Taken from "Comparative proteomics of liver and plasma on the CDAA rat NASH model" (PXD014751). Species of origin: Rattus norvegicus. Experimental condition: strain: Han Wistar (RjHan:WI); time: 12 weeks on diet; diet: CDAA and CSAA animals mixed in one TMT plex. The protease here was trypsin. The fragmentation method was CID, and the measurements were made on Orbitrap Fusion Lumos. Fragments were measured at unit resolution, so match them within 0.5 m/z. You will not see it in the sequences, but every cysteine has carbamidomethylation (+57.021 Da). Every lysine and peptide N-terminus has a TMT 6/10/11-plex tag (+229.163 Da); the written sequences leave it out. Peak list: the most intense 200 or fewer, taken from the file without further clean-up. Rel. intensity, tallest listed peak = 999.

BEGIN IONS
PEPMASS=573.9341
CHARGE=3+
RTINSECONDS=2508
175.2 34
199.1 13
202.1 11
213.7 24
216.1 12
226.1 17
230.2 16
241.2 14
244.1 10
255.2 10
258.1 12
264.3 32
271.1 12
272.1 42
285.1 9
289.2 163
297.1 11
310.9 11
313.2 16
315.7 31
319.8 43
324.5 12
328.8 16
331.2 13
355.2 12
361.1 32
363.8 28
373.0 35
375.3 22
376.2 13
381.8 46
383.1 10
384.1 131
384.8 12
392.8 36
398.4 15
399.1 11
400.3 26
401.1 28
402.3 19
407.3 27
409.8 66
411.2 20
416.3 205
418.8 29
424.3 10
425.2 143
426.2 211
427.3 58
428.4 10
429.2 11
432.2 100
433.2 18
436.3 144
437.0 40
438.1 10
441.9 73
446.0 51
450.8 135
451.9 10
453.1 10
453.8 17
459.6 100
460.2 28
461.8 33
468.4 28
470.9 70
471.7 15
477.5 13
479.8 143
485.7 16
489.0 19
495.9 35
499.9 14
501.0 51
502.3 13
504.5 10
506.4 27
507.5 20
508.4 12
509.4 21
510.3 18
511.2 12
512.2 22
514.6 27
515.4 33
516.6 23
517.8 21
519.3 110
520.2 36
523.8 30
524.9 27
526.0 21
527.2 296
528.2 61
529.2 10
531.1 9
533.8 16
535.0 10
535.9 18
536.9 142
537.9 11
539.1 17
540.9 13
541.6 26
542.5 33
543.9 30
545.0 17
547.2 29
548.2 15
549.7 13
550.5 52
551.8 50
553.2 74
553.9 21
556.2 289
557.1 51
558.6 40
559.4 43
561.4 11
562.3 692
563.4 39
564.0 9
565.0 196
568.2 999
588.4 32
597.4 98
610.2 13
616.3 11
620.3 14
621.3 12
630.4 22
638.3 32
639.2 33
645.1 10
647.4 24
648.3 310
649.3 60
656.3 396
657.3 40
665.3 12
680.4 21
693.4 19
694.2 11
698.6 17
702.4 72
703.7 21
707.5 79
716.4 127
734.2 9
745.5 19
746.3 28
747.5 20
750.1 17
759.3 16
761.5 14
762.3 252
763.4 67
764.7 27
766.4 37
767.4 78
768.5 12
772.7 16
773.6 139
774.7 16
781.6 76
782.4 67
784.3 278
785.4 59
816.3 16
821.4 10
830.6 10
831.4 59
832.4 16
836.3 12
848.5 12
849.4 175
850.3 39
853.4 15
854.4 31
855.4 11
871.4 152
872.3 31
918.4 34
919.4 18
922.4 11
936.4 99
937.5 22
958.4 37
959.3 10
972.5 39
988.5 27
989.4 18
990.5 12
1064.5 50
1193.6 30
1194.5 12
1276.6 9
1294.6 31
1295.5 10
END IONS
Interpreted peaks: 175.2 y1, 289.2 y2, 426.2 y3, 527.2 y4, 656.3 y5, 784.3 y6, 871.4 y7, 436.3 y7^2, 958.4 y8, 479.8 y8^2, 536.9 y9^2, 680.4 y12^2, 361.1 b1, 432.2 b2, 519.3 b3, 648.3 b4, 762.3 b5, 849.4 b6, 425.2 b6^2, 936.4 b7, 1064.5 b8, 1193.6 b9, 597.4 b9^2, 1294.6 b10, 716.4 b11^2, 773.6 b12^2, 272.1 y2-17, 638.3 y5-18, 831.4 b6-18, 416.3 b6-18^2, 568.2 parent-18^3, 427.3 y3 iso1, 433.2 b2 iso1, 520.2 b3 iso1, 528.2 y4 iso1, 649.3 b4 iso1, 657.3 y5 iso1, 763.4 b5 iso1, 785.4 y6 iso1, 832.4 b6-18 iso1, 850.3 b6 iso1, 872.3 y7 iso1, 937.5 b7 iso1, 959.3 y8 iso1, 1194.5 b9 iso1, 1295.5 b10 iso1
Potential peptides:
* MASENSSQETHNR	confident, 99%
Modified residues: only the fixed ones | Chemical formula: C64[13C]4H111N22[15N]O27S | Matched intensity: 53% | Bonds covered: 12 of 12 | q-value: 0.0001 | Source protein: Glutamine-dependent NAD(+) synthetase (Nadsyn1, Q812E8) | Location: 418-430 | Neutral mass: 1718.780 Da | Specificity: one end was not made by the enzyme